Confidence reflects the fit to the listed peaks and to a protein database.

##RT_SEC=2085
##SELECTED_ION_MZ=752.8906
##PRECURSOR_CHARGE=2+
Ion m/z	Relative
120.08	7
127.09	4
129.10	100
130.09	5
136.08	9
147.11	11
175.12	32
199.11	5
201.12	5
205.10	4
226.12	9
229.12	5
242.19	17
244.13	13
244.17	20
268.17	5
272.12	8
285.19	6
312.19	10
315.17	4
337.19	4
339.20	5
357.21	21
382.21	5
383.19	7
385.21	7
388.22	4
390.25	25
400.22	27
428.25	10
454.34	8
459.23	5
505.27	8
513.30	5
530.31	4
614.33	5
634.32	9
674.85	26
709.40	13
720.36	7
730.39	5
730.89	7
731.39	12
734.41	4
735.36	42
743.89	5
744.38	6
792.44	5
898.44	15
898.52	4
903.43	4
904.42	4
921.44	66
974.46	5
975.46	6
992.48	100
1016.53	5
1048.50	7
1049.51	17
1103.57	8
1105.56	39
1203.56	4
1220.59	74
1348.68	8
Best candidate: [Carbamyl]-IKDIAWTEDSKR
Confidence: 99%
Other candidates: n/a
Backbone bonds with an ion: 10 of 11 | Species: Homo sapiens | Residues whose order the peaks leave open: S10-K11
Annotation: 129.10 a1, 175.12 y1, 201.12 int. DI-CO, 229.12 int. DI, 244.13 int. KD, 268.17 b2-NH3, 285.19 b2, 357.21 int. KDI, 382.21 b3-H2O, 383.19 b3-NH3, 390.25 y3, 400.22 b3, 428.25 int. KDIA, 505.27 y4, 513.30 b4, 634.32 y5, 674.85 y11(2+), 735.36 y6, 743.89 prec-H2O(2+), 744.38 prec-NH3(2+), 903.43 y7-H2O, 904.42 y7-NH3, 921.44 y7, 974.46 y8-H2O, 975.46 y8-NH3, 992.48 y8, 1105.56 y9, 1203.56 y10-NH3, 1220.59 y10, 1348.68 y11

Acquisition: Material from Homo sapiens was analysed. Sample conditions: clinical group: histologically normal; time: adult; material: natural killer cells; extract: basic reversed-phase peptide fractionation; method: basic reversed-phase fractionation, LTQ Orbitrap Elite; fraction: 13. Protease used: trypsin. Fragment ions were generated by HCD.